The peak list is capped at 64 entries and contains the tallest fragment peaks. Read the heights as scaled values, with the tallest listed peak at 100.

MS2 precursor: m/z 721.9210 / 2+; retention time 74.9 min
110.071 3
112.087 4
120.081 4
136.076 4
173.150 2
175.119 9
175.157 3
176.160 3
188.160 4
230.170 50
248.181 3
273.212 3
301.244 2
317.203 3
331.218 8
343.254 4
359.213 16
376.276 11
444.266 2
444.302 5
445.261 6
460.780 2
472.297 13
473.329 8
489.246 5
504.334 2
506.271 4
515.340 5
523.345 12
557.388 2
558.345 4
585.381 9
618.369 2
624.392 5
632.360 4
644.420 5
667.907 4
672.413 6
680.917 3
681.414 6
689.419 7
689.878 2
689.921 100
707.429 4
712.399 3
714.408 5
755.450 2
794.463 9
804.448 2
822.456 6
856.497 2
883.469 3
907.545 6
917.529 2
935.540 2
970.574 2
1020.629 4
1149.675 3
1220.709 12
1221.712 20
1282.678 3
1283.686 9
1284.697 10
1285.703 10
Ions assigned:
689.921 → p-64^2
230.170 → intact tag
359.213 → b1
472.297 → b2
523.345 → y2
376.276 → y1
794.463 → y5-64
585.381 → b3
331.218 → a1
907.545 → y6-64
672.413 → b4
644.420 → a4
624.392 → y3
444.302 → a2
1020.629 → y7-64
120.081 → immonium F
707.429 → y4-64
856.497 → b6-64
755.450 → b5-64
557.388 → a3
Hits:
  (+229.16)-ELLSM(+15.99)TFK(+229.16) - confident, 99%
Modifications: a TMT 6/10/11-plex tag on the N-terminus, oxidation on M5 and a TMT 6/10/11-plex tag on K8
Matched intensity: 57%
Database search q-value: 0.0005
Observed mass: 1441.827 Da
Stretches of unproven order: none

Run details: Organism(s): Synechococcus elongatus PCC 7942 = FACHB-805. The sample: strain: PCC 7942; time: dusk; extract: insoluble pellet fraction. Enzymatic digestion was performed using trypsin. For these measurements the instrument was Orbitrap Fusion Lumos and fragmentation was done by HCD.